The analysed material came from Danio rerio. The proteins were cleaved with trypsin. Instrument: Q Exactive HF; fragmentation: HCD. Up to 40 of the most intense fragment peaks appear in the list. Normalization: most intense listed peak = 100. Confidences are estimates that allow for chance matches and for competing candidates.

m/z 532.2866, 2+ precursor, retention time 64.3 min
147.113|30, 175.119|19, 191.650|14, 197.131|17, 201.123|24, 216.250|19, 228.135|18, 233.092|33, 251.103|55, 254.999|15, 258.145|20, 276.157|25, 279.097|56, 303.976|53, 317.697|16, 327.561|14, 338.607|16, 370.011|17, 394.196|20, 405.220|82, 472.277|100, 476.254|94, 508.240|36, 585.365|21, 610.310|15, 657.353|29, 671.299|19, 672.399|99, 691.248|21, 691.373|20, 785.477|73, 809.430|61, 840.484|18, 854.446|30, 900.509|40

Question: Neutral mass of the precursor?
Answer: A neutral mass of 1062.559 Da follows from (m/z − 1.00728) × 2.

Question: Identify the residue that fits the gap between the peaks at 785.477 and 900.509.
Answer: For a gap of 115.032, the match is aspartate (D), with residue mass 115.027.

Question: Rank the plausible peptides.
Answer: YDISLPVEK
How sure: very strong, 99%

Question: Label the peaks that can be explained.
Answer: y(1) 147.11, internal-PV 197.13, internal-IS 201.12, a(2) 251.10, y(2)-H2O 258.15, y(2) 276.16, b(2) 279.10, y(4) 472.28, y(5) 585.37, y(6) 672.40, y(7) 785.48, y(8) 900.51